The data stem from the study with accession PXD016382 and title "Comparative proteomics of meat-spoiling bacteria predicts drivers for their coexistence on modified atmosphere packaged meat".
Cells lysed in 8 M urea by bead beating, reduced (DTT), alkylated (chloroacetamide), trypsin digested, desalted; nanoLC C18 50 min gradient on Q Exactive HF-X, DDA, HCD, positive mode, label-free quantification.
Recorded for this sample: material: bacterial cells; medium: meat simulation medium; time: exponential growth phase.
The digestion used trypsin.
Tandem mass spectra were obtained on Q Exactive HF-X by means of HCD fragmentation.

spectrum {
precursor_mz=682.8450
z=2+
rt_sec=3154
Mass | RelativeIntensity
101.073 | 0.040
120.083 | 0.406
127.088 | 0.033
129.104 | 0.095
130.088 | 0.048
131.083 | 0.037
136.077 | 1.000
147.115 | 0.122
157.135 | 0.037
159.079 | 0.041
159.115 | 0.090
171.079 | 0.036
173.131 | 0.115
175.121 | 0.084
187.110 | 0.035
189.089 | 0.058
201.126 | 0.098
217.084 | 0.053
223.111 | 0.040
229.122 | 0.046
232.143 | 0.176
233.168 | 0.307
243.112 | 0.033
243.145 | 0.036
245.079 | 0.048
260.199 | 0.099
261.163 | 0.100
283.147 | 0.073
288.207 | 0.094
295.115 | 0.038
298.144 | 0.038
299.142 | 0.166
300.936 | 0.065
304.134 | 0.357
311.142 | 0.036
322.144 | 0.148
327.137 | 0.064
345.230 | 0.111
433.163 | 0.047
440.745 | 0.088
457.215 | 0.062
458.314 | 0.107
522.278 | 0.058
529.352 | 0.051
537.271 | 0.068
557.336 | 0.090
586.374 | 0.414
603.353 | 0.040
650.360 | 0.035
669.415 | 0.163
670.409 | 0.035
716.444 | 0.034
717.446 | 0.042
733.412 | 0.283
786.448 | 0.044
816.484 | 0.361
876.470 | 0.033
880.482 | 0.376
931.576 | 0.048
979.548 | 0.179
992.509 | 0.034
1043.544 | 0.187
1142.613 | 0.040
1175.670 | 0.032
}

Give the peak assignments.
120.083 (imm(F)), 131.083 (a2), 136.077 (imm(Y)), 159.079 (b2), 175.121 (y1), 232.143 (y2), 283.147 (internal-YF-CO), 295.115 (internal-FM(ox)), 299.142 (internal-YY-CO), 304.134 (b3-H2O), 311.142 (internal-YF), 322.144 (b3), 327.137 (internal-YY), 345.230 (y3), 440.745 (y8 2+), 458.314 (y4), 522.278 (y9 2+), 529.352 (y5), 586.374 (y6), 669.415 (y7-CH4SO), 733.412 (y7), 816.484 (y8-CH4SO), 880.482 (y8), 979.548 (y9-CH4SO), 1043.544 (y9), 1142.613 (y10-CH4SO)

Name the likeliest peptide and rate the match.
ASYYFM(ox)GALLGR (near certain)

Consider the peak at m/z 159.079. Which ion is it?
m/z 159.079 is assigned as b2, that is, the first 2 residues (AS), charge 1+.

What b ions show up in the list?
b2 and b3.